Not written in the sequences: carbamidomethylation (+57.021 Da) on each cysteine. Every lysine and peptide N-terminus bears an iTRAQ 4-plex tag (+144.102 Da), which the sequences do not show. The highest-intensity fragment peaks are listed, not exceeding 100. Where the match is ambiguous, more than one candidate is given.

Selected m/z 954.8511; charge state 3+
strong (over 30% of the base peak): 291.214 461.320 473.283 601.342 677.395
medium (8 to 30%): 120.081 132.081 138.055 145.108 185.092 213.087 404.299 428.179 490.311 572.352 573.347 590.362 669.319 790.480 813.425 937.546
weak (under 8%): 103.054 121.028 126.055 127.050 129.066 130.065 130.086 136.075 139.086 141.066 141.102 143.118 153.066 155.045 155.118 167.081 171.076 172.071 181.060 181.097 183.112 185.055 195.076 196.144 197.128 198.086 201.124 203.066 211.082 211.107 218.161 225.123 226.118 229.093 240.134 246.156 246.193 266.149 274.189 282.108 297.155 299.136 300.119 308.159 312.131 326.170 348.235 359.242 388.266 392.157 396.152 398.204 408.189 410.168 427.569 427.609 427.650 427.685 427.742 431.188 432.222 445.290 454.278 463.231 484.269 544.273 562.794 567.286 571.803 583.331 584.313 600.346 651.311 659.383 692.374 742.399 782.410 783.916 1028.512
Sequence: TLNQPDSQLQLTTGNGLFLSEGLK
Conf.: confident, 99%
Theoretical neutral mass: 2861.5378 Da; Precursor error: -2.2 ppm; Bond coverage: 13 of 23; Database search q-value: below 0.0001; Protein match: Alpha-1-antitrypsin (SERPINA1, P01009); Protein's organism: Homo sapiens; Order not shown by the fragments: P5-D6, S7-Q8, L9-L17
Peaks accounted for: 291.214 is y1 +K | 404.299 is y2 +L | 461.320 is y3 +G | 590.362 is y4 +E | 677.395 is y5 +S | 790.480 is y6 +L | 937.546 is y7 +F | 246.156 is b1 +T | 359.242 is b2 +L | 473.283 is b3 +N | 601.342 is b4 +Q | 813.425 is b6 +PD | 1028.512 is b8 +SQ | 274.189 is y1-NH3 | 572.352 is y4-H2O | 659.383 is y5-H2O | 583.331 is b4-H2O | 584.313 is b4-NH3 | 218.161 is a1 | 445.290 is a3 | 573.347 is a4 | 172.071 is int. GN | 183.112 is int. LS-H2O | 185.055 is int. DS-H2O | 185.092 is int. PD-CO | 201.124 is int. LS | 203.066 is int. DS | 213.087 is int. PD | 226.118 is int. QP | 229.093 is int. GNG | 282.108 is int. PDS-H2O | 300.119 is int. PDS | 428.179 is int. QPDS | 432.222 is int. NGLF | 669.319 is int. PDSQLQ | 120.081 is Imm-F | 145.108 is whole tag

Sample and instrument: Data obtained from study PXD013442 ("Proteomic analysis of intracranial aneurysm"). The sample is from Homo sapiens. Recorded for this sample: material: brain vessel tissue; groups in itraq mix: control and three intracranial aneurysm subgroups (pooled). Proteolytic enzyme: trypsin. The peptide ions were fragmented by HCD; the mass spectrometer was LTQ Orbitrap.